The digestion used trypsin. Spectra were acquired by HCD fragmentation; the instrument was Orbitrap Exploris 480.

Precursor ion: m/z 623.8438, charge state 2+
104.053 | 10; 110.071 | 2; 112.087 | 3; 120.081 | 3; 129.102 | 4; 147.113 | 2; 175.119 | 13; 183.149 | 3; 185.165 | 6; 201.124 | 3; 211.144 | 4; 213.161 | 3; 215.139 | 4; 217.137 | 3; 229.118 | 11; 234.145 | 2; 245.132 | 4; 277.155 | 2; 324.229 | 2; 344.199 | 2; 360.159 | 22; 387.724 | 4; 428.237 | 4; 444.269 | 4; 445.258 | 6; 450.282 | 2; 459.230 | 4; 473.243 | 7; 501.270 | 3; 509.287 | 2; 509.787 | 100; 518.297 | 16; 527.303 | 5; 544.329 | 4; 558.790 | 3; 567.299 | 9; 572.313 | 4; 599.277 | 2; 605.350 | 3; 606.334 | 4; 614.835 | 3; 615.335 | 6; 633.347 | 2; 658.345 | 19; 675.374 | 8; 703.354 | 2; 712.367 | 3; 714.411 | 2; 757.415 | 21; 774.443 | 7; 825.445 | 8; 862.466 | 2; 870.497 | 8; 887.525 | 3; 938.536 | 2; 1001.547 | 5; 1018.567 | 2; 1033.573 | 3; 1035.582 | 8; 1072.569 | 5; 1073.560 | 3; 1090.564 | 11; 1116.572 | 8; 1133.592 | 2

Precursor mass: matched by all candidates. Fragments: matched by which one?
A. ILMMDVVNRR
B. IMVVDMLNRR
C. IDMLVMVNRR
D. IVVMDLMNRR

(C)
Matched b and y ions by option: 7 for A, 7 for B, 17 for C and 6 for D.

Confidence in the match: near certain
Assigned peaks: 175.119 y1+, 544.329 y4+, 675.374 y5+, 774.443 y6+, 387.724 y6++, 887.525 y7+, 444.269 y7++, 1018.567 y8+, 509.787 y8++, 1133.592 y9+, 567.299 y9++, 229.118 b2+, 360.159 b3+, 473.243 b4+, 572.313 b5+, 703.354 b6+, 1072.569 b9+, 428.237 y3-NH3+, 527.303 y4-NH3+, 658.345 y5-NH3+, 757.415 y6-NH3+, 870.497 y7-NH3+, 1001.547 y8-NH3+, 501.270 y8-NH3++, 1116.572 y9-NH3+, 558.790 y9-NH3++, 201.124 a2+, 614.835 precursor-H2O++, 615.335 precursor-NH3++, 185.165 int(LV-CO), 213.161 int(LV), 217.137 int(ML-CO), 245.132 int(ML), 344.199 int(MLV), 459.230 int(DMLV), 104.053 imm(M), 112.087 imm(R-NH3)